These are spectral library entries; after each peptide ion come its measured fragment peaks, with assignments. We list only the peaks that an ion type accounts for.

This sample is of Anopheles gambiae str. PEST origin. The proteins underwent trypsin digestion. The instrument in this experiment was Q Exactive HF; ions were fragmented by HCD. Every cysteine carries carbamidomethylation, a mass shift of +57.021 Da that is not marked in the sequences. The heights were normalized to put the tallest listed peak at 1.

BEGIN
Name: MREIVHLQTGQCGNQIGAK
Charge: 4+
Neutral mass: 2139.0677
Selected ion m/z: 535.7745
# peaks
    218.150,0.26 y2
    275.172,1.00 y3
    375.192,0.25 b6-NH3(2+)
    383.705,0.59 b6(2+)
    388.254,0.46 y4
    415.693,0.33 y8-NH3(2+)
    440.246,0.22 b7(2+)
    499.289,0.24 y5-NH3
    504.277,0.53 b8(2+)
    545.800,0.33 b9-H2O(2+)
    583.318,0.36 b10(2+)
    629.344,0.60 b5
    647.341,0.21 b11(2+)
    687.377,0.46 y7
    766.405,0.63 b6
    830.377,0.29 y8-NH3
    879.492,0.36 b7
END
ID confidence: 0.99